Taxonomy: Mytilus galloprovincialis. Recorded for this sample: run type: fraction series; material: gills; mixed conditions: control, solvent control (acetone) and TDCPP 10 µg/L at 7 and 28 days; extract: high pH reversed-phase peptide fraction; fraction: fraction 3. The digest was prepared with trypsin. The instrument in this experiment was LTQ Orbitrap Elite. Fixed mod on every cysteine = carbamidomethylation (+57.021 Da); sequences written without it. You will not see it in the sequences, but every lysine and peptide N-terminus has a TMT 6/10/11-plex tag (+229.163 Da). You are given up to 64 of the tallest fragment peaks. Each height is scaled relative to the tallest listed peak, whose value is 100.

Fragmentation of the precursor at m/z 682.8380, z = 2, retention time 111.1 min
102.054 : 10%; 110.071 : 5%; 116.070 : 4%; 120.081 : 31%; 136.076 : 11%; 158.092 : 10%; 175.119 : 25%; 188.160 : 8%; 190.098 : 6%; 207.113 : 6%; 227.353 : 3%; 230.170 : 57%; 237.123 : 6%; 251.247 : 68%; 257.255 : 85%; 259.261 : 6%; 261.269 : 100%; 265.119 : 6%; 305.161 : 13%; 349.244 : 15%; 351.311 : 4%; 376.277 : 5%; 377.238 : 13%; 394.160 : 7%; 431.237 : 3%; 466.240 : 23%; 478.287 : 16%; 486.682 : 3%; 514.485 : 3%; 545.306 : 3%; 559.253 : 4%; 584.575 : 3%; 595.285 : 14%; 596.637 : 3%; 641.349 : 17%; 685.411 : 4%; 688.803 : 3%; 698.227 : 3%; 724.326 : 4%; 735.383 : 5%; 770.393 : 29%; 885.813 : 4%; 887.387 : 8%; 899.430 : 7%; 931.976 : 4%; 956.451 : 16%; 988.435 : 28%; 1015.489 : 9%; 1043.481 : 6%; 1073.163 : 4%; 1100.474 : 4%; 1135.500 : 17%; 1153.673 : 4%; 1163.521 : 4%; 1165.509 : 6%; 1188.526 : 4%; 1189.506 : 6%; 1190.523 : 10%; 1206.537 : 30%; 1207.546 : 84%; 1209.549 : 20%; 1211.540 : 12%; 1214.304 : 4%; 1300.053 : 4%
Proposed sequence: FTYEEGSFR
How sure: confident
Next best: n/a
Modified residues: only the fixed ones
Precursor mass error: +0.2 ppm
Matched intensity: 39%
Backbone bonds with an ion: 8 of 8
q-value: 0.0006
Protein match: Uncharacterized protein (MGAL_10B054671, A0A8B6E647)
Protein positions: 1420-1428
Species: Mytilus galloprovincialis
Precursor neutral mass: 1363.661 Da
Order not fixed by the main ion series: none
Ion assignments: 102.054 [imm. E], 120.081 [imm. F], 136.076 [imm. Y], 158.092 [y1-NH3+], 175.119 [y1+], 230.170 [tag ion], 305.161 [y2-NH3+], 349.244 [a1+], 377.238 [b1+], 394.160 [int TYE], 466.240 [y4+], 478.287 [b2+], 595.285 [y5+], 641.349 [b3+], 724.326 [y6+], 770.393 [b4+], 887.387 [y7+], 899.430 [b5+], 956.451 [b6+], 988.435 [y8+], 1015.489 [a7+], 1043.481 [b7+]